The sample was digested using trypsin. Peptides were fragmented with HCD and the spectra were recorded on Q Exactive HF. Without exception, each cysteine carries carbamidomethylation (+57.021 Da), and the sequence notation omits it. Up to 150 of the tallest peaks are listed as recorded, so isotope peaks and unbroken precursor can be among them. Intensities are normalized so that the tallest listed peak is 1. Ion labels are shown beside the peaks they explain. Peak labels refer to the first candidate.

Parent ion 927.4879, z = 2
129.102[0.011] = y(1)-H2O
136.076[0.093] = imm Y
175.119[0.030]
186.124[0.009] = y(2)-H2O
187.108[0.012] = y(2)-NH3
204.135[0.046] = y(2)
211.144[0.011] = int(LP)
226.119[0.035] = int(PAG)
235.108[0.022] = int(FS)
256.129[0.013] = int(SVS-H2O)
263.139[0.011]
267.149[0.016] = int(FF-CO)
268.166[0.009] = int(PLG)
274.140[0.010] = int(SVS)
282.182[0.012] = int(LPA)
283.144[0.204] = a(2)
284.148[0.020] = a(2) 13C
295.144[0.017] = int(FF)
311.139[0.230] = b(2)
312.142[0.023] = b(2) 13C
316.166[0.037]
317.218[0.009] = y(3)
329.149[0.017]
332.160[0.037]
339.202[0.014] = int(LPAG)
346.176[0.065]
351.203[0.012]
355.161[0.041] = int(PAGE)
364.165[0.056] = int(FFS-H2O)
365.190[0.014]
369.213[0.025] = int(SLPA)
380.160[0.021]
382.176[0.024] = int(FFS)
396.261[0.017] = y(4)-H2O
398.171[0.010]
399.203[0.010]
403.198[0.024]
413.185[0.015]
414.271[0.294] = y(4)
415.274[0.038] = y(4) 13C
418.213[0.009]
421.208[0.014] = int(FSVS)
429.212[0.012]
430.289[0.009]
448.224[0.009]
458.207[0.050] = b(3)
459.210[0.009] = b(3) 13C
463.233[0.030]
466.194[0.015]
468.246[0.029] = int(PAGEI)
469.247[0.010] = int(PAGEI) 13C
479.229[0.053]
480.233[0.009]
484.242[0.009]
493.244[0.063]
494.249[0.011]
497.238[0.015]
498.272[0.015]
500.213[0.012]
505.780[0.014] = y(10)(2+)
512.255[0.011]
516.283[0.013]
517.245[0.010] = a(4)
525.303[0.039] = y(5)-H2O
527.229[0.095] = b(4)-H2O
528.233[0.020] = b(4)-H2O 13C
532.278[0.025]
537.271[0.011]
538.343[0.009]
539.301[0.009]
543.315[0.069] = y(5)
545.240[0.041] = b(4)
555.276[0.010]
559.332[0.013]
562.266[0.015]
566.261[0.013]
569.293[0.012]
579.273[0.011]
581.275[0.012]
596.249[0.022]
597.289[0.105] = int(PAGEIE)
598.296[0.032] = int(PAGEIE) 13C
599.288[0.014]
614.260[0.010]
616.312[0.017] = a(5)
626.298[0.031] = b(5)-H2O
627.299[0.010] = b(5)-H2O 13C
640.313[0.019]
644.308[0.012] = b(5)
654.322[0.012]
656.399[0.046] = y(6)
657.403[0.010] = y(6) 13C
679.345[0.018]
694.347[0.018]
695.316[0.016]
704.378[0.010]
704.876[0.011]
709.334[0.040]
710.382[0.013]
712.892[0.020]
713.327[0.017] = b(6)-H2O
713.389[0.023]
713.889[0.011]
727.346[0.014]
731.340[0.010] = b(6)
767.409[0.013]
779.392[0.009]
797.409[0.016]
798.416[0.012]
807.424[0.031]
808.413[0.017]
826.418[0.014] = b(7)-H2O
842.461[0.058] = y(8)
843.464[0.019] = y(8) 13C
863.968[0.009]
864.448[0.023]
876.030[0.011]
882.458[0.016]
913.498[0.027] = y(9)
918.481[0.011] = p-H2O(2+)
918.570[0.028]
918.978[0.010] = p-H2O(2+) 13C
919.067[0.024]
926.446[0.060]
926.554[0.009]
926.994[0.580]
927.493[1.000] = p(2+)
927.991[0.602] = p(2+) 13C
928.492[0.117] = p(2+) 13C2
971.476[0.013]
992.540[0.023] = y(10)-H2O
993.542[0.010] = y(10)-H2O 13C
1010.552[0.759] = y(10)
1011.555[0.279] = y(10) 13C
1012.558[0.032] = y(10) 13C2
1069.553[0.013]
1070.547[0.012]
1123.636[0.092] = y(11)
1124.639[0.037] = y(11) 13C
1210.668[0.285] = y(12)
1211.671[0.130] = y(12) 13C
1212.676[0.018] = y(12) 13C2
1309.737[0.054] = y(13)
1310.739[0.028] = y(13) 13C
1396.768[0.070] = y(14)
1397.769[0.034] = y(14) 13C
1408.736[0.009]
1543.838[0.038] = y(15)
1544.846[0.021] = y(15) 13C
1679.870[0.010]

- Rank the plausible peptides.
  1. YFFSVSLPAGEIEPLGK	0.99

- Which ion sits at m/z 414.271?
  The peak at m/z 414.271 is y(4): the last 4 residues (PLGK), charge 1+.

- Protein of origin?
  Slr1266 protein (slr1266, P74179), residues 63 to 79.

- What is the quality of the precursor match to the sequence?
  The calculated value is m/z 927.4878, and the resulting error is +0.1 ppm.

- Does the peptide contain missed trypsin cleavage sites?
  The peptide contains none.